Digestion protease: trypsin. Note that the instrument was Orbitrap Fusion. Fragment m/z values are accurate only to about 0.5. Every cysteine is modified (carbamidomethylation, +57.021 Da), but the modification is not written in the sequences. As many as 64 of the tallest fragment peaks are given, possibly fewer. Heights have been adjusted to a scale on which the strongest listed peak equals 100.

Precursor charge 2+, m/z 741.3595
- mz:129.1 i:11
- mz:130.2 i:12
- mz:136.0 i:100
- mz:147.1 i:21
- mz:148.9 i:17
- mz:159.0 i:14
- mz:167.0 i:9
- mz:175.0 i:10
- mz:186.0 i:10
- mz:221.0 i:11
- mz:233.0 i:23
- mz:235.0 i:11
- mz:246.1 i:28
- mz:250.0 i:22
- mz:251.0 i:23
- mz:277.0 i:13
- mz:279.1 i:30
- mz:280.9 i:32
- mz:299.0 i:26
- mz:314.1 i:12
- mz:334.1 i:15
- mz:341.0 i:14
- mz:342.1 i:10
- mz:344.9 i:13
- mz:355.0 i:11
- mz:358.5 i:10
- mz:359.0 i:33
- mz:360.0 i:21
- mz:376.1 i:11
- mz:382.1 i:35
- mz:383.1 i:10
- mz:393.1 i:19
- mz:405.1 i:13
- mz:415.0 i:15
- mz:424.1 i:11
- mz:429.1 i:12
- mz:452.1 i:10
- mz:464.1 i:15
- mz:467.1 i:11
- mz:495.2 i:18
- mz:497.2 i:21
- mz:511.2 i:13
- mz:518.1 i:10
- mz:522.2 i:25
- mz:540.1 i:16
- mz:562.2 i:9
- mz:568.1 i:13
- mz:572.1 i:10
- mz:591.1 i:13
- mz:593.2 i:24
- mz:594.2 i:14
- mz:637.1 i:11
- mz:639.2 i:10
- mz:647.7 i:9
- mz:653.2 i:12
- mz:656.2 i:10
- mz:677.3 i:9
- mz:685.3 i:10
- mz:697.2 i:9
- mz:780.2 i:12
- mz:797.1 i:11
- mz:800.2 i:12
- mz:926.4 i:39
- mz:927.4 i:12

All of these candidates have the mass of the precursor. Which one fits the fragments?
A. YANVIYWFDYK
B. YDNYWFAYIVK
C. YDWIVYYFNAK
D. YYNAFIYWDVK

B

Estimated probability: 99%
Annotation:
y_1 147.1
y_2 246.1
y_3 359.0
y_4 522.2
y_5 593.2
y_7 926.4
b_2 279.1
b_3 393.1
y_1-H2O 129.1
b_3-NH3 376.1
a_2 251.0
Imm-W 159.0
y_7 M+1 927.4